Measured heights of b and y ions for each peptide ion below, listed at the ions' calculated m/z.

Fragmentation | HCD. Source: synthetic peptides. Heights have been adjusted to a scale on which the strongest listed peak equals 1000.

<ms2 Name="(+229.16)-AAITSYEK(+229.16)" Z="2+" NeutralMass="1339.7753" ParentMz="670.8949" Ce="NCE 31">
<mz>856.461 485.328 1040.583 372.244 376.276 301.207 755.414 969.545 586.376 965.514 673.408 668.382 505.318 836.472</mz>
<rel>1000 740 640 620 520 490 460 430 340 310 240 220 200 150</rel>
<ion>"y5" "b3" "y7" "b2" "y1" "b1" "y4" "y6" "b4" "b7" "b5" "y3" "y2" "b6"</ion>
</ms2>

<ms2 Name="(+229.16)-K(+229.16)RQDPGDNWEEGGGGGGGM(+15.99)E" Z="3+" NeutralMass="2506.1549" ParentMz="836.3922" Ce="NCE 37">
<mz>493.811 628.362 986.615 685.383 842.944 907.465 295.096 778.423 1107.040 935.976 964.487 1021.508 992.997 148.060 1050.019 1078.530 352.117 372.268 409.139 570.848 436.298 466.160 523.182 542.337 580.203 587.428 694.246 1255.716</mz>
<rel>1000 390 360 170 160 140 130 90 90 80 70 70 60 50 50 50 30 30 30 30 20 20 20 20 20 20 20 20</rel>
<ion>"b4++" "b7++" "b4" "b8++" "b10++" "b11++" "y2" "b9++" "b18++" "b12++" "b13++" "b15++" "b14++" "y1" "b16++" "b17++" "y3" "b2++" "y4" "b6++" "b3++" "y5" "y6" "b5++" "y7" "b1" "y9" "b7"</ion>
</ms2>

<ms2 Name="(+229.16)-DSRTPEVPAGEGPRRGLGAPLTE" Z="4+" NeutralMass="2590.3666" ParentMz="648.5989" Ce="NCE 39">
<mz>345.197 249.108 612.346 458.240 148.060 294.669 789.423 684.852 749.733 507.775 620.330 459.245 838.958 591.819 952.005 688.038 744.068 432.229 560.295 556.301 588.330 915.473 1002.529 1014.542 669.031 700.388 713.362 1003.042 1031.553 740.897 903.479 362.192 668.688 705.378</mz>
<rel>1000 550 500 410 340 330 320 290 210 200 190 180 140 110 110 100 80 70 70 60 60 60 50 50 40 40 40 40 40 30 30 20 20 20</rel>
<ion>"b1" "y2" "y12++" "b6++" "y1" "b3++" "y16++" "b11++" "y22+++" "b7++" "b10++" "y4" "y17++" "b9++" "y19++" "b18+++" "b20+++" "b2" "b14+++" "b8++" "b3" "b6" "y20++" "b7" "b17+++" "y7" "b12++" "b17++" "b18++" "y15++" "y18++" "y3" "y20+++" "y14++"</ion>
</ms2>

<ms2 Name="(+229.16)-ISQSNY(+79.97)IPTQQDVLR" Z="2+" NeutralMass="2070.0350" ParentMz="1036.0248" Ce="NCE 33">
<mz>956.516 343.254 1115.534 387.271 175.119 558.345 1002.450 430.286 1728.795 759.420 1069.600 645.377 630.357 758.416 1513.705 502.298 288.203 1684.778 1426.673 1896.931 1312.630 1313.634 859.463 1569.751 1441.693</mz>
<rel>1000 710 690 590 410 360 360 280 210 200 180 150 140 140 140 130 100 100 70 70 60 60 50 30 20</rel>
<ion>"y8" "b1" "b7" "y3" "y1" "b3" "b6" "b2" "y14" "b5" "y9" "b4" "y5" "y6" "y12" "y4" "y2" "b12" "y11" "b14" "y10" "b9" "y7" "b11" "b10"</ion>
</ms2>

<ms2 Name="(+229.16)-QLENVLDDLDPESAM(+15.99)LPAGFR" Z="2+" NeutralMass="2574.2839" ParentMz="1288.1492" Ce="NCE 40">
<mz>358.229 714.398 600.355 813.467 1384.716 471.313 547.299 1156.605 1041.578 1191.583 926.551 175.119 660.383 1269.689 379.209 322.187 965.487</mz>
<rel>1000 917 611 500 500 444 389 389 306 222 194 167 167 111 83 56 28</rel>
<ion>"b1" "b4" "b3" "b5" "b10" "b2" "y5" "b8" "b7" "y11" "b6" "y1" "y6" "b9" "y3" "y2" "y9"</ion>
</ms2>

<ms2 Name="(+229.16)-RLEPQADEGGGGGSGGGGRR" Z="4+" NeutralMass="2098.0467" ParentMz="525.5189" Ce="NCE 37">
<mz>520.290 530.748 314.703 466.226 588.261 736.335 623.780 427.258 727.365 642.319 584.812 670.344 175.119 613.322 641.833 698.855 409.205 437.716 280.157 462.777 323.673 628.398 380.694 559.306 352.183 363.229 687.809 251.646 853.509 193.639 502.284 857.399 250.181 445.263 491.226 770.881 1039.573 223.135 499.355 800.857 386.271 703.359</mz>
<rel>1000 900 760 760 520 480 450 380 310 290 260 230 220 210 210 200 170 170 160 160 130 130 100 100 90 80 70 60 60 50 50 50 40 40 40 40 40 30 30 30 20 20</rel>
<ion>"b7++" "y13++" "b3++" "y12++" "y14++" "y17++" "y15++" "b5++" "b13++" "b19+++" "b8++" "b11++" "y1" "b9++" "b10++" "b12++" "y10++" "y11++" "y6++" "b6++" "y7++" "b3" "y9++" "y6" "y8++" "b4++" "y16++" "y5++" "b5" "b1++" "y5" "y19++" "b2++" "y4" "y17+++" "b14++" "b7" "y4++" "b2" "y18++" "b1" "y8"</ion>
</ms2>